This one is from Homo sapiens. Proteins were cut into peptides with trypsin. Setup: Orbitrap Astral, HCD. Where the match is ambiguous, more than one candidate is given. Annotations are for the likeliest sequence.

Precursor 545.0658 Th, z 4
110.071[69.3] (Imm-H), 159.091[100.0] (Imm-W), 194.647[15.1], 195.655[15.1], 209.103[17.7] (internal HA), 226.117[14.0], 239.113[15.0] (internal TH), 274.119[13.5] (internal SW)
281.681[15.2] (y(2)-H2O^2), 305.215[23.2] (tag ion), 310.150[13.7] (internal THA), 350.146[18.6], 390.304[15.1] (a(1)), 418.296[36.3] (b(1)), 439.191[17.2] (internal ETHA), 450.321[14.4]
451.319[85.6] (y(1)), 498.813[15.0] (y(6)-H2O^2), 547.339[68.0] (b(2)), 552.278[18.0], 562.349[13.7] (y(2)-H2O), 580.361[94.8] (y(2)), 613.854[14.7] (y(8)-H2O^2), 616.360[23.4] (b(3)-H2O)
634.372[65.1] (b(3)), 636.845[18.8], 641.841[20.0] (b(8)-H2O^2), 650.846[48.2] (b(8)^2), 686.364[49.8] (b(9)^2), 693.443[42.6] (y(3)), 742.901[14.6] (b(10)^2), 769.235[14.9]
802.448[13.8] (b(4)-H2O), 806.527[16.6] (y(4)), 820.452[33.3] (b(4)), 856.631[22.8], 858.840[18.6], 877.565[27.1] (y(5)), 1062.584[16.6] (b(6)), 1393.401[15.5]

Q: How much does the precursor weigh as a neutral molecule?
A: (m/z − 1.00728) × 4 = 2176.234 Da.

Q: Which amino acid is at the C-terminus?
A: K, that is, lysine.

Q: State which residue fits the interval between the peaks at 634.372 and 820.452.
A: They sit 186.080 apart, and that matches tryptophan (W) (residue mass 186.079).

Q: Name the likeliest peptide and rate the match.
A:
1. [+304.2071]-IESWLETHALLEK[+304.2071]	confident

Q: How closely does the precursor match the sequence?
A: Taking 545.0670 as the calculated m/z, the error equals -2.2 ppm.

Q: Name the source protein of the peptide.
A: (E3-independent) E2 ubiquitin-conjugating enzyme (UBE2O, Q9C0C9), residues 1142 to 1154.

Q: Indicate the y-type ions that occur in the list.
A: y1, y2, y3, y4 and y5.

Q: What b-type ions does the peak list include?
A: b1, b2, b3, b4, b6, b8, b9 and b10.